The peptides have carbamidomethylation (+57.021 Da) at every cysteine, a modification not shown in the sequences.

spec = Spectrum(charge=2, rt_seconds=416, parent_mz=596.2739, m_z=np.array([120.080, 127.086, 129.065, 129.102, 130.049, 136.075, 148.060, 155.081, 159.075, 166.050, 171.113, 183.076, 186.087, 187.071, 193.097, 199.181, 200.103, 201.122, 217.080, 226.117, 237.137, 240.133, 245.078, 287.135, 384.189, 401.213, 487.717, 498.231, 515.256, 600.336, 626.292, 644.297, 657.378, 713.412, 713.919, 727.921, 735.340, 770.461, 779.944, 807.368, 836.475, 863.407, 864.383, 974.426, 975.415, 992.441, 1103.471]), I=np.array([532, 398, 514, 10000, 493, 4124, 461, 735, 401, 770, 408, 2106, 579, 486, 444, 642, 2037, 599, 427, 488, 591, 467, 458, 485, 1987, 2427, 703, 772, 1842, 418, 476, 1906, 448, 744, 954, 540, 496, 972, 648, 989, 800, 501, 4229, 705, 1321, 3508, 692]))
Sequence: AQQGYENPRE
Certainty: confident, 99%
Modifications: none; Molecular formula: C49H74N16O19; Calculated monoisotopic mass: 1190.5316 Da; Mass error: +1.4 ppm; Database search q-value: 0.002; Precursor neutral mass: 1190.533 Da; Order taken from the database: A1-Q2, P8-R9
Explained peaks: 864.383 -> y7 | 136.075 -> immonium Y | 992.441 -> y8 | 401.213 -> y3 | 183.076 -> b2-NH3 | 200.103 -> b2 | 384.189 -> y3-NH3 | 644.297 -> y5 | 515.256 -> y4 | 975.415 -> y8-NH3 | 807.368 -> y6 | 498.231 -> y4-NH3 | 974.426 -> y8-H2O | 487.717 -> y8-H2O 2+ | 1103.471 -> y9-NH3 | 186.087 -> int(QG) | 130.049 -> y1-H2O | 287.135 -> y2-NH3 | 626.292 -> y5-H2O | 148.060 -> y1

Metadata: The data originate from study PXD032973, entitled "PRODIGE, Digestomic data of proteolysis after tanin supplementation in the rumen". Species sampled: Medicago x varia. Digestion enzyme: none used.